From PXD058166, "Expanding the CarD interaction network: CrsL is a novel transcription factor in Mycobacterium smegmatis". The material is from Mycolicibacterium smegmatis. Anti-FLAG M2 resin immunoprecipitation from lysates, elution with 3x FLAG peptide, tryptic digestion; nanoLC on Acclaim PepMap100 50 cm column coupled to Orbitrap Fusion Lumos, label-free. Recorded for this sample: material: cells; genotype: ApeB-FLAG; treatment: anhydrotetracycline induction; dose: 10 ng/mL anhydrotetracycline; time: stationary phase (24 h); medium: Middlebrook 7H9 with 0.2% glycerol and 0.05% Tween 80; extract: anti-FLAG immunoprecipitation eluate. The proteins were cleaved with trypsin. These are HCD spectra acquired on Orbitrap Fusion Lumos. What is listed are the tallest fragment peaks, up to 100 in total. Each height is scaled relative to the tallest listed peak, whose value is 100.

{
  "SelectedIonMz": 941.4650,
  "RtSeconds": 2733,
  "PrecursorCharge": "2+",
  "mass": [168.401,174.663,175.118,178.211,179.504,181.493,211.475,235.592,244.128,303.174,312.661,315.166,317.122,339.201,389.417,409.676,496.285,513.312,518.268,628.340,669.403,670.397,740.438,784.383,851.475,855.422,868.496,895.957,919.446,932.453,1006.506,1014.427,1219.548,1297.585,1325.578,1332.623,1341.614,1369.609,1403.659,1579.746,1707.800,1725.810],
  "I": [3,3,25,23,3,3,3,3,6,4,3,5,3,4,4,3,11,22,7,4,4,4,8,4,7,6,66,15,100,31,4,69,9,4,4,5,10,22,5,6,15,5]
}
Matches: {"TAAAFALAC(+57.02)DQAGVPLQR + a sodium ion in place of a proton (+21.982 Da) (site open)": "90%"}
Source protein: Probable M18 family aminopeptidase 2 (apeB, I7FLC6)
Position in protein: 343-360
Protein's organism: Mycolicibacterium smegmatis
Neutral mass: 1880.915 Da
Assignments: y1 175.118 | b3 244.128 | y2 303.174 | b4 315.166 | int(PLQ) 339.201 | y4-NH3 496.285 | y4 513.312 | b7-H2O 628.340 | y6 669.403 | y7 740.438 | y14++ 784.383 | y8-NH3 851.475 | y16++ 855.422 | y8 868.496 | parent-H2O++ 932.453 | b10 1014.427 | y11-NH3 1219.548 | y12-NH3 1332.623 | a14 1341.614 | b14 1369.609 | y13-NH3 1403.659 | b16 1579.746 | b17 1707.800